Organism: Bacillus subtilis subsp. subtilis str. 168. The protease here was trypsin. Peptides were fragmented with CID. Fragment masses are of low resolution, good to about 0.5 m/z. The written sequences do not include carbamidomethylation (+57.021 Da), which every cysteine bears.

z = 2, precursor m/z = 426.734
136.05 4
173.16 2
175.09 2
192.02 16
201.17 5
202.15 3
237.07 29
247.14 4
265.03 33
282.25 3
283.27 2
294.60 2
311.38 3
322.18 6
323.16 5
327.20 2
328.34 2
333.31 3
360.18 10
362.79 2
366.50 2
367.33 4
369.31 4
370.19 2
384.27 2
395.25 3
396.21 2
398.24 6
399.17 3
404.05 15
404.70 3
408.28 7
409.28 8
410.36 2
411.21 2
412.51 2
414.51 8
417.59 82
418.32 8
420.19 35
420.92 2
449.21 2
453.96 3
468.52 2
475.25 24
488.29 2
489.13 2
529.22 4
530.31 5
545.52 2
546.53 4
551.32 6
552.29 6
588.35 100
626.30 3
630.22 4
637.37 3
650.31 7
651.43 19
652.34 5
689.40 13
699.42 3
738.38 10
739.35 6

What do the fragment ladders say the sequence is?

With m/z 426.734 and charge 2+, the precursor has a neutral mass of 851.453 Da.

y ladder, starting at 19.018 for water plus a proton, read from the C-terminus:
y2 333.31: +314.29 = a gap consistent with K/Q + W
y3 404.05: +70.74 = A
y4 475.25: +71.20 = A
y5 588.35: +113.10 = L/I
y6 689.40: +101.05 = T
Mass difference, last y ion to MH+: 163.06 = Y

b series, N-terminal end first, starting from the mass of a proton (1.007):
b2 265.03: +264.02 = a gap consistent with T + Y
b4 449.21: +184.18 = a gap consistent with A + L/I, or P + S
Subtract the last b ion from the whole peptide (MH+, less water): 385.24 = a gap, left open

That gives YTLAA[314.29 Da]; these steps do not settle the rest. L is written for L/I.

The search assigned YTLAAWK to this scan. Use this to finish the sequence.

Gap 314.29 -> WK (314.174)
Calculated mass 851.454 Da; observed 851.453 Da.

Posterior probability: 0.98
What each peak is:
- y2+, 333.31
- y3+, 404.05
- y4+, 475.25
- y5+, 588.35
- y6+, 689.40
- b2+, 265.03
- b4+, 449.21
- b2-H2O+, 247.14
- b3-H2O+, 360.18
- a2+, 237.07
- precursor-H2O++, 417.59